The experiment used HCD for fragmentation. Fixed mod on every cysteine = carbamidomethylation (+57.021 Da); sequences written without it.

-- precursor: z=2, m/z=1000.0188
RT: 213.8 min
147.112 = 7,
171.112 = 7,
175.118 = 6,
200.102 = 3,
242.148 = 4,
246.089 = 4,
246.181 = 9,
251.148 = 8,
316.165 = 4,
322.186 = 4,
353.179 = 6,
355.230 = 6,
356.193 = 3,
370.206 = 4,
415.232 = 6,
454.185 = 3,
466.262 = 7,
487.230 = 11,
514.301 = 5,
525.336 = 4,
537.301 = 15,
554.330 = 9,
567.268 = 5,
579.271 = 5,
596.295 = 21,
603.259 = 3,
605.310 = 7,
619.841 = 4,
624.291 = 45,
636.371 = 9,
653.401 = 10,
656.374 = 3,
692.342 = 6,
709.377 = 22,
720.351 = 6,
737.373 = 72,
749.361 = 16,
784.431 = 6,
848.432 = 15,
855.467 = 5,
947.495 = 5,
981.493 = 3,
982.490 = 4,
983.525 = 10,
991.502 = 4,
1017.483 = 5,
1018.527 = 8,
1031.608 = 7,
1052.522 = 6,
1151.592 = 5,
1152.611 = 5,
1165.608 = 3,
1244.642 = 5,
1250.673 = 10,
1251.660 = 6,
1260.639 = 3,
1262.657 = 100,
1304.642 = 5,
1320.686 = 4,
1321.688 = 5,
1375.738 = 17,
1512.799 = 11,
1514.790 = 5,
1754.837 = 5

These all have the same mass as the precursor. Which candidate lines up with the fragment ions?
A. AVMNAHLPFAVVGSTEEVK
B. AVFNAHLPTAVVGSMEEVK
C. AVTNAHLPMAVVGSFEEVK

A
Ion matches (b and y): 20 for A, 3 for B and 3 for C.

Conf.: confident, 99%
What each peak is: 1262.657 is y12, 737.373 is b7, 624.291 is b6, 709.377 is a7, 596.295 is a6, 1375.738 is y13, 749.361 is y7, 848.432 is y8, 1512.799 is y14, 487.230 is b5, 1250.673 is b12, 246.181 is y2, 251.148 is internal-HL, 1018.527 is y10, 171.112 is b2, 147.112 is y1, 605.310 is y5, 415.232 is internal-PFAV, 720.351 is b7-NH3, 692.342 is y6, 1052.522 is b10, 947.495 is y9, 1151.592 is b11, 1244.642 is y12-H2O, 514.301 is internal-PFAVV, 991.502 is parent-NH3++, 246.089 is internal-MN, 322.186 is internal-AHL, 316.165 is internal-PFA, 454.185 is internal-MNAH, 981.493 is b9, 1165.608 is y11